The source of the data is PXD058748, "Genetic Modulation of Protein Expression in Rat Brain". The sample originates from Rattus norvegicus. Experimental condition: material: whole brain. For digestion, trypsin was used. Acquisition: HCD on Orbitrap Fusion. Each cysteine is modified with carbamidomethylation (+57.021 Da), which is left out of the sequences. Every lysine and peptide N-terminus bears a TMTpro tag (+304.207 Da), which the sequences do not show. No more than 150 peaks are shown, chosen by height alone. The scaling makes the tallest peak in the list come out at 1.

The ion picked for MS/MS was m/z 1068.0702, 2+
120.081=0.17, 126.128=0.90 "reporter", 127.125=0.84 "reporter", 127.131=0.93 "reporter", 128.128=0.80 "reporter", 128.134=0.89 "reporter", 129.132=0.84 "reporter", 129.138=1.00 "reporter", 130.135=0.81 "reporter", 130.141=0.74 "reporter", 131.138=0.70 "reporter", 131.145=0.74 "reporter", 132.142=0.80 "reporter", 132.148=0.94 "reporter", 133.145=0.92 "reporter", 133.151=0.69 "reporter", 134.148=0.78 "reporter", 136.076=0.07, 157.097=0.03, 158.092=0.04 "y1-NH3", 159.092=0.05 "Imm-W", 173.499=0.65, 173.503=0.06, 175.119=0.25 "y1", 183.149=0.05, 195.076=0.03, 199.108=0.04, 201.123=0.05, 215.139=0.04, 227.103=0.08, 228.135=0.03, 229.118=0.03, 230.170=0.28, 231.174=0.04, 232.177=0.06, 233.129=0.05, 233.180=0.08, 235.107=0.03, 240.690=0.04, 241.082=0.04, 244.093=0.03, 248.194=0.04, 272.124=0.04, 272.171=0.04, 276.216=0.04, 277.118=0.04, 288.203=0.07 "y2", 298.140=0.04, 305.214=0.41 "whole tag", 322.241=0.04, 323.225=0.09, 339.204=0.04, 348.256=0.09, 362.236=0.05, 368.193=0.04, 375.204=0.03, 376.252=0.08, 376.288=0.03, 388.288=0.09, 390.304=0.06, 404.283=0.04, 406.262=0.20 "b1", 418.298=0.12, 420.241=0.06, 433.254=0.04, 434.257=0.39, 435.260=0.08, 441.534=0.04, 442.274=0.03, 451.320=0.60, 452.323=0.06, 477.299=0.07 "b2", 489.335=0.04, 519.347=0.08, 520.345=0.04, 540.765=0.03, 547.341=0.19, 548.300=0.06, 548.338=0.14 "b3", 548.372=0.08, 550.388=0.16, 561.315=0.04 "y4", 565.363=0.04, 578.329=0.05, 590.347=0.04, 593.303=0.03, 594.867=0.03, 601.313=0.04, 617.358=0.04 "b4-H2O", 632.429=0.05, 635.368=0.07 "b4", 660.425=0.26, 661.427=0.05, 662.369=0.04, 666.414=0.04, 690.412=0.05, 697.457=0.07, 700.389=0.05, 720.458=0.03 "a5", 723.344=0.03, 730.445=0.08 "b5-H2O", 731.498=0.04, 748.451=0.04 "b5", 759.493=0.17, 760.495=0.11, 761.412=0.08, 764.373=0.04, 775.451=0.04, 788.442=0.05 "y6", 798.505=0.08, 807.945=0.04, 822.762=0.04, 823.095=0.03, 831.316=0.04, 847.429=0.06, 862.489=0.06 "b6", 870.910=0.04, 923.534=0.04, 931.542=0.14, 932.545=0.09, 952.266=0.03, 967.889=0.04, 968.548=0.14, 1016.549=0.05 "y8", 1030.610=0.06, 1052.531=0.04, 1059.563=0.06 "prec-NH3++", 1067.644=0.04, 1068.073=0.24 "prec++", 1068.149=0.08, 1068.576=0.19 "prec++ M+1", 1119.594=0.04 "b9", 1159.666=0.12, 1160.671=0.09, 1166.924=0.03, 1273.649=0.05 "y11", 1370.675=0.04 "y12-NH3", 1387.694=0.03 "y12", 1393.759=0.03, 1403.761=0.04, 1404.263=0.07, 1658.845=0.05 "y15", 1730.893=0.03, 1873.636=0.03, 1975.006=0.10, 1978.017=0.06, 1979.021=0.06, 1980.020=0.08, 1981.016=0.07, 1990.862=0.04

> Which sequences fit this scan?
TAASINGAEVEVQSWLR (prob. 0.99)